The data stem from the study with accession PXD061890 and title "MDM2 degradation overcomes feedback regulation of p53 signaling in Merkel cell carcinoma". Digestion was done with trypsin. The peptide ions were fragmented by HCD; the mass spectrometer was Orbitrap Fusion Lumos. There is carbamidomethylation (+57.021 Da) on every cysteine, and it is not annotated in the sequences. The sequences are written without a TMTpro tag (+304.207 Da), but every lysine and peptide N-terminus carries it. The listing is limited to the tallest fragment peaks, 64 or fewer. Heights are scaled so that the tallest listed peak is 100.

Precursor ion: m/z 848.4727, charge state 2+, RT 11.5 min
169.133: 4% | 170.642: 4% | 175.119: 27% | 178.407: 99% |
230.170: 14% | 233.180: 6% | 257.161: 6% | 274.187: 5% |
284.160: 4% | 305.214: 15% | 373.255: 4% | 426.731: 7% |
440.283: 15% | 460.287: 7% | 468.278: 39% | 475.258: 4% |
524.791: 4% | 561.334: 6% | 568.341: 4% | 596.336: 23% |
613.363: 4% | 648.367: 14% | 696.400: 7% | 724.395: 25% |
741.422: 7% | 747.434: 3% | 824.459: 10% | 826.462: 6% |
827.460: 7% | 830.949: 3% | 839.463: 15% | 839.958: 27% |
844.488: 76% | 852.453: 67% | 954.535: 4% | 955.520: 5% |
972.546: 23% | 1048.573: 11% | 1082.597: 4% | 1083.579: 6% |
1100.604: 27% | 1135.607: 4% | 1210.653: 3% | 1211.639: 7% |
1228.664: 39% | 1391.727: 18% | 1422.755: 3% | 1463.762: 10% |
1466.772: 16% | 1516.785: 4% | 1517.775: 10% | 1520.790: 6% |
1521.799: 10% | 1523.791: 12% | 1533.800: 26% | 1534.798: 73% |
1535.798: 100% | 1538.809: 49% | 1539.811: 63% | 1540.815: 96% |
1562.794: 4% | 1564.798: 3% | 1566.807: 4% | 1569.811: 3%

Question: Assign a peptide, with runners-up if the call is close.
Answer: YQQQPVSTSVVR
Est. probability: 99%

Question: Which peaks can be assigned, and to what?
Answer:
175.119  y(1)+
257.161  y(2)-NH3+
274.187  y(2)+
284.160  int PVS
305.214  whole tag
373.255  y(3)+
440.283  a(1)+
460.287  y(4)+
468.278  b(1)+
561.334  y(5)+
568.341  a(2)+
596.336  b(2)+
648.367  y(6)+
696.400  a(3)+
724.395  b(3)+
747.434  y(7)+
824.459  a(4)+
827.460  y(8)-NH3+
839.463  parent-H2O++
839.958  parent-NH3++
844.488  y(8)+
852.453  b(4)+
954.535  y(9)-H2O+
955.520  y(9)-NH3+
972.546  y(9)+
1048.573  b(6)+
1082.597  y(10)-H2O+
1083.579  y(10)-NH3+
1100.604  y(10)+
1135.607  b(7)+
1210.653  y(11)-H2O+
1211.639  y(11)-NH3+
1228.664  y(11)+
1422.755  b(10)+

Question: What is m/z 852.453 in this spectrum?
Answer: The annotation at m/z 852.453 is b(4)+, which stands for the first 4 residues (YQQQ), charge 1+.

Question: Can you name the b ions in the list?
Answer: b1, b2, b3, b4, b6, b7 and b10.

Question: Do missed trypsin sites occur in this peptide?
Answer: No, none.